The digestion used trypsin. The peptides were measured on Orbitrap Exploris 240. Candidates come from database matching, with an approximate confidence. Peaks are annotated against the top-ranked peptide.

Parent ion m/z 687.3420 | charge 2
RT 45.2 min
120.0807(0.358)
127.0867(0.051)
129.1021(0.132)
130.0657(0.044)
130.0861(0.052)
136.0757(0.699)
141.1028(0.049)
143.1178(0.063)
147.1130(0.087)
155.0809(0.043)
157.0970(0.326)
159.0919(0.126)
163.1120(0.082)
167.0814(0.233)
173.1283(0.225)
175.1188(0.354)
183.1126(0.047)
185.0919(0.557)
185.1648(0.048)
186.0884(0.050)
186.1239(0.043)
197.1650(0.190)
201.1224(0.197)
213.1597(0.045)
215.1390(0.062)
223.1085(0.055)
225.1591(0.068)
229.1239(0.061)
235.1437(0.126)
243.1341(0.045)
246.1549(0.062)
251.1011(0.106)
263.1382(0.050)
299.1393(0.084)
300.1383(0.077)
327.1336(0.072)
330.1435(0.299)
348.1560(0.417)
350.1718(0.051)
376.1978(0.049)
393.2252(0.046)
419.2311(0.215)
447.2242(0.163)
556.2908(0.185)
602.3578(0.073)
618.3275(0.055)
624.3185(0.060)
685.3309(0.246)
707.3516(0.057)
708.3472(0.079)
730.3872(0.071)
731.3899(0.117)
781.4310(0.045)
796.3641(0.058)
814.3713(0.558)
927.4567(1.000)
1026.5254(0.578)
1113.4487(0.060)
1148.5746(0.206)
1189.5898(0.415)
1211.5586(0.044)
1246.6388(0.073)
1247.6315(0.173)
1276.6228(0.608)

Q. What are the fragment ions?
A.
y1 +R: 175.12
y2 +A: 246.15
y3 +F: 393.23
y4 +Y: 556.29
y5 +E: 685.33
y6 +E: 814.37
y7 +L: 927.46
y8 +V: 1026.53
y9 +Y: 1189.59
y10 +S: 1276.62
b2 +PS: 185.09
b3 +Y: 348.16
b4 +V: 447.22
y3-NH3: 376.20
y6-H2O: 796.36
b2-H2O: 167.08
b3-H2O: 330.14
a2: 157.10
a4: 419.23
internal VL-CO: 185.16
internal VL: 213.16
internal LE-CO: 215.14
internal SY-CO: 223.11
internal YV-CO: 235.14
internal LE: 243.13
internal SY: 251.10
internal YV: 263.14
internal SYV: 350.17
immonium F: 120.08
immonium Y: 136.08

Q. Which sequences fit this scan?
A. PSYVLEEYFAR [99%]

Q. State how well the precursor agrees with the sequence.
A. Theoretical m/z = 687.3404, thus error = +2.3 ppm.